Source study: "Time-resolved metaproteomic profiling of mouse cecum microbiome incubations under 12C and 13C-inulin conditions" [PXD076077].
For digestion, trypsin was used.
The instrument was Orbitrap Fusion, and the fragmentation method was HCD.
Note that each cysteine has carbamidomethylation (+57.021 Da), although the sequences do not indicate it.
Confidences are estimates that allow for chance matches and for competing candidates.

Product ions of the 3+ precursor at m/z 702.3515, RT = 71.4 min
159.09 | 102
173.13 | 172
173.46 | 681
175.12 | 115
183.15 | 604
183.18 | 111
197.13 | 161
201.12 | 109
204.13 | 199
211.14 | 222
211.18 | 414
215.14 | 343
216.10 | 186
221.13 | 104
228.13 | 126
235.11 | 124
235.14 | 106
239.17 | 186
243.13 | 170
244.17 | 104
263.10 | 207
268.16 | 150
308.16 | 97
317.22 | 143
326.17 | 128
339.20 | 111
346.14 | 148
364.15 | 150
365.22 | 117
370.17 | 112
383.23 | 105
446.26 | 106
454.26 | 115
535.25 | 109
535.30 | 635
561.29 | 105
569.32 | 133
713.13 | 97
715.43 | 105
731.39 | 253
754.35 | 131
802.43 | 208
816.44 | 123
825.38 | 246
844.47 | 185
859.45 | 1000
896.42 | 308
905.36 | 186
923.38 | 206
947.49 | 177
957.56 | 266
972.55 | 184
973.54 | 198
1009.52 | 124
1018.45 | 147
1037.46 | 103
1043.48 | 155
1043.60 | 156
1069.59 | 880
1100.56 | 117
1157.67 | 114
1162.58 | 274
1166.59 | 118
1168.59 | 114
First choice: TQSAFSEDGLPIGAGLEDLGK (tentative); or SQTAFSEDGLPIGAGLEDLGK (doubtful)
Measured neutral mass: 2104.033 Da
Peak identities (top candidate): 204.13 -> y2; 268.16 -> internal-GLP; 317.22 -> y3; 339.20 -> internal-PIGA; 346.14 -> internal-FSE-H2O; 364.15 -> internal-FSE; 370.17 -> b4-H2O; 535.25 -> b5; 535.30 -> y11^2; 561.29 -> y5; 731.39 -> y7; 802.43 -> y8; 859.45 -> y9; 905.36 -> b9-H2O; 923.38 -> b9; 1018.45 -> b10-H2O; 1069.59 -> y11